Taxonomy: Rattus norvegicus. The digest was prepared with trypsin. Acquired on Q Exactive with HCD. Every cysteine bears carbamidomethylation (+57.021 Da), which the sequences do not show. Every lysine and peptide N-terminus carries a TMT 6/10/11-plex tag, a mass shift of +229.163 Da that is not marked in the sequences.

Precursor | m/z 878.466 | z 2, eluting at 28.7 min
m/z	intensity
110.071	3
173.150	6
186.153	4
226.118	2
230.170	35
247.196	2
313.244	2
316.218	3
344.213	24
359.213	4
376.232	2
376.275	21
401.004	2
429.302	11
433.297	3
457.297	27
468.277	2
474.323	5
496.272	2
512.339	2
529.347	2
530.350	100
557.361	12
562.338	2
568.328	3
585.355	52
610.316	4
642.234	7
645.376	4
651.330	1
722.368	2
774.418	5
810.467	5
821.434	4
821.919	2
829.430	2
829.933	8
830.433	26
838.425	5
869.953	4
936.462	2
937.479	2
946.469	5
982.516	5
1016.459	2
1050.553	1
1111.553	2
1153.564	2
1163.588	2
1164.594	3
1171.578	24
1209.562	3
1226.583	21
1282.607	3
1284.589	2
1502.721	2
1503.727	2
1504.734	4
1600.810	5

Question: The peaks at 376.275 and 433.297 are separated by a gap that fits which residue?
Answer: Gap 57.022: glycine (G), residue mass 57.021.

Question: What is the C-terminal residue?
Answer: Lysine (K)

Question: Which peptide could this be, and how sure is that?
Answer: NLQPQGDEDPGK
Posterior probability: 0.99

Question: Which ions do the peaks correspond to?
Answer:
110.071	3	unknown
173.150	6	unknown
186.153	4	unknown
226.118	2	int QP
230.170	35	intact tag
247.196	2	unknown
313.244	2	unknown
316.218	3	a1
344.213	24	b1
359.213	4	unknown
376.232	2	unknown
376.275	21	y1
401.004	2	unknown
429.302	11	a2
433.297	3	y2
457.297	27	b2
468.277	2	unknown
474.323	5	unknown
496.272	2	unknown
512.339	2	y3-H2O
529.347	2	unknown
530.350	100	y3
557.361	12	a3
562.338	2	unknown
568.328	3	b3-NH3
585.355	52	b3
610.316	4	unknown
642.234	7	int PQGDED
645.376	4	y4
651.330	1	unknown
722.368	2	unknown
774.418	5	y5
810.467	5	b5
821.434	4	unknown
821.919	2	unknown
829.430	2	unknown
829.933	8	unknown
830.433	26	unknown
838.425	5	unknown
869.953	4	prec-NH3^2
936.462	2	unknown
937.479	2	unknown
946.469	5	y7
982.516	5	b7
1016.459	2	unknown
1050.553	1	unknown
1111.553	2	b8
1153.564	2	y9-H2O
1163.588	2	unknown
1164.594	3	unknown
1171.578	24	y9
1209.562	3	b9-NH3
1226.583	21	b9
1282.607	3	y10-NH3
1284.589	2	unknown
1502.721	2	unknown
1503.727	2	unknown
1504.734	4	unknown
1600.810	5	unknown